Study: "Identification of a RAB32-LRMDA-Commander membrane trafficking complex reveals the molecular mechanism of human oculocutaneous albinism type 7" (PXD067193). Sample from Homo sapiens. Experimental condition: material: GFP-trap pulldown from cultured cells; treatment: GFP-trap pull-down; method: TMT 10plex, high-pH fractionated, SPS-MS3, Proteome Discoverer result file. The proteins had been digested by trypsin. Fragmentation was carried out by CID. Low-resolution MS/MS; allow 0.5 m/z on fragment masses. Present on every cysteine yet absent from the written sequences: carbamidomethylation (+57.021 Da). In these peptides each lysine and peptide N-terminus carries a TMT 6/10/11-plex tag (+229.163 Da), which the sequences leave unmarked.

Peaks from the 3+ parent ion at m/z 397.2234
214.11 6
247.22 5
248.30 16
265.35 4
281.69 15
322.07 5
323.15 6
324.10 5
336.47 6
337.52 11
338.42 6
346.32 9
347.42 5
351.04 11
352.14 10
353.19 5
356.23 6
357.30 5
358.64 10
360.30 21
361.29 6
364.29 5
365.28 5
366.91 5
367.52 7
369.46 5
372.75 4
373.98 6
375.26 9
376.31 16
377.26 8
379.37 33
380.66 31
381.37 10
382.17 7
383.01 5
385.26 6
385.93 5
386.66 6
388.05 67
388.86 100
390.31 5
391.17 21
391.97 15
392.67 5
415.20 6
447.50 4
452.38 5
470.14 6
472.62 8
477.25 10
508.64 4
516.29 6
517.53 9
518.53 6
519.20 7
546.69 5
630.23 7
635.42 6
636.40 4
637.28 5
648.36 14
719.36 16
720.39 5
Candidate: QMVIENAR
Match confidence: 80%
Precursor neutral mass: 1188.648 Da
Fragment ions:
351.04 → y6++ or b4++
360.30 → y3
361.29 → y3 iso1
391.17 → parent-H2O+++
472.62 → b6++